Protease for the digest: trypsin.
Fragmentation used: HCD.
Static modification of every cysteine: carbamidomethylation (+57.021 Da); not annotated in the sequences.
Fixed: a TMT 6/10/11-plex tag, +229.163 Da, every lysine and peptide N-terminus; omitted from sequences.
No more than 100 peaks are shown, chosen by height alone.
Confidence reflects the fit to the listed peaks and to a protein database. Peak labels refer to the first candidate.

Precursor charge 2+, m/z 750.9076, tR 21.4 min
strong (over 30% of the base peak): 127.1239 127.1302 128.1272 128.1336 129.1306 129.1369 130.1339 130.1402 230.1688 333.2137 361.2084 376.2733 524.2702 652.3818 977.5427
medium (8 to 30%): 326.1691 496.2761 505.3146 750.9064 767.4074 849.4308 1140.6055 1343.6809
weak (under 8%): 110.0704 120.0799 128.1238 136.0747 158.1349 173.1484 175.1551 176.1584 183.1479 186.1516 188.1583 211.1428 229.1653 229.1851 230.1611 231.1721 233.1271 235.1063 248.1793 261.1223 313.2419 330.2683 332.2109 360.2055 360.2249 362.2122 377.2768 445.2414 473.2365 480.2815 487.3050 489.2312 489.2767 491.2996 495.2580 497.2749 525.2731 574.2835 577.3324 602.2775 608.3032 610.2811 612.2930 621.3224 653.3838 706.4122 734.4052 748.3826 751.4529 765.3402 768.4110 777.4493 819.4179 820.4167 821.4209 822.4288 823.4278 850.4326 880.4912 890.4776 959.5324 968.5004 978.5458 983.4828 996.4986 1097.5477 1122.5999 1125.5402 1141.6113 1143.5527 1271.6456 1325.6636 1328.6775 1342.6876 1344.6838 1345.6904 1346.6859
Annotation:
120.0799 → imm F
127.1239 → tag reporter
127.1302 → tag reporter
128.1238 → tag reporter
128.1272 → tag reporter
128.1336 → tag reporter
129.1306 → tag reporter
129.1369 → tag reporter
130.1339 → tag reporter
130.1402 → tag reporter
136.0747 → imm Y
183.1479 → internal PI-28
211.1428 → internal PI
230.1688 → tag ion
231.1721 → tag ion+i
233.1271 → internal YP-28
261.1223 → internal YP
326.1691 → internal PID
333.2137 → a1
361.2084 → b1
362.2122 → b1+i
376.2733 → y1
377.2768 → y1+i
473.2365 → internal PIDF
487.3050 → y2-18
489.2312 → internal YPID
489.2767 → y6^2
496.2761 → a2
497.2749 → a2+i
505.3146 → y2
524.2702 → b2
525.2731 → b2+i
602.2775 → internal PIDFE
621.3224 → b3
652.3818 → y3
653.3838 → y3+i
706.4122 → a4
734.4052 → b4
750.9064 → prec^2
767.4074 → y4
768.4110 → y4+i
849.4308 → b5
850.4326 → b5+i
880.4912 → y5
959.5324 → y6-18
968.5004 → a6
977.5427 → y6
978.5458 → y6+i
996.4986 → b6
1097.5477 → a7
1122.5999 → y7-18
1125.5402 → b7
1140.6055 → y7
1141.6113 → y7+i
Best hit: MYPIDFEK [0.99]
PTMs: only the fixed ones; Molecular formula: C65[13C]8H111N11[15N]2O18S; Calculated monoisotopic mass: 1499.8100 Da; Error: -6.2 ppm; Intensity explained: 90%; Bonds covered: 7 of 7; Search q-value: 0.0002; Neutral mass: 1499.801 Da; Stretches of unproven order: none